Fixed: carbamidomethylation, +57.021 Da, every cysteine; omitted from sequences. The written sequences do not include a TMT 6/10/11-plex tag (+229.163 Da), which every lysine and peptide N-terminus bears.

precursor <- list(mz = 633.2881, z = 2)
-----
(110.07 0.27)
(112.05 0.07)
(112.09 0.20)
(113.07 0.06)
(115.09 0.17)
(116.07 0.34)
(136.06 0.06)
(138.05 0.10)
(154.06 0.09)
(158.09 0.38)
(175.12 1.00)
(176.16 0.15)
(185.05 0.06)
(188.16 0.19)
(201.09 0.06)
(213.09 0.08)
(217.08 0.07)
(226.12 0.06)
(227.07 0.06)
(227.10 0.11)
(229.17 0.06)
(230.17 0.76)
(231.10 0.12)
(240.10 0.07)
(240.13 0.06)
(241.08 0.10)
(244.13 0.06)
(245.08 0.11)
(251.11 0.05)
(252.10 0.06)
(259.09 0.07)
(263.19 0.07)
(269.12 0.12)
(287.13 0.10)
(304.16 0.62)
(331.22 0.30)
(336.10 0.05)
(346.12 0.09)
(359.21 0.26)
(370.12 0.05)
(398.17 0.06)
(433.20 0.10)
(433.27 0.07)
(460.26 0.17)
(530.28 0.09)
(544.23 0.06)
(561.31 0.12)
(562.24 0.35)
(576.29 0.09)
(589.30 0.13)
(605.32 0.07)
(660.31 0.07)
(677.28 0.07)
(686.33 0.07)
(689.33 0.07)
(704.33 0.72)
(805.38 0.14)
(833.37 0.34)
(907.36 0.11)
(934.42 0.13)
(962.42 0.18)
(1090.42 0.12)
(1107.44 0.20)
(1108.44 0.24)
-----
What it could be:
1. ETEDEEER (prob. 0.99)
Mods: only the fixed ones; Formula: C47[13C]4H81N12[15N]O24; Monoisotopic mass: 1264.5622 Da; Cleavages seen: 7 of 7; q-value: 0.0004; Source protein: Translational activator of cytochrome c oxidase 1 (TACO1, Q9BSH4); Organism: Homo sapiens; Neutral mass: 1264.562 Da
Fragment ions: 112.09 is Imm-R-NH3, 158.09 is y1-NH3, 175.12 is y1, 213.09 is internal TE-H2O, 217.08 is internal ED-CO, 227.07 is internal ED-H2O, 230.17 is whole tag, 231.10 is internal TE, 241.08 is internal EE-H2O, 245.08 is internal ED, 259.09 is internal EE, 287.13 is y2-NH3, 304.16 is y2, 331.22 is a1, 346.12 is internal TED, 359.21 is b1, 433.20 is y3, 460.26 is b2, 544.23 is y4-H2O, 561.31 is a3, 562.24 is y4, 589.30 is b3, 677.28 is y5, 704.33 is b4, 805.38 is a5, 833.37 is b5, 907.36 is y7, 934.42 is a6, 962.42 is b6

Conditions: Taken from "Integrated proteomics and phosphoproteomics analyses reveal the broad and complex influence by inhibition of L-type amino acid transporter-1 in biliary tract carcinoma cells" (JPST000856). Organism(s): Homo sapiens. Experimental condition: strain: KKU-100; material: biliary tract cancer cells; extract: whole proteome. Digestion enzyme: trypsin. Spectrometer: Q Exactive.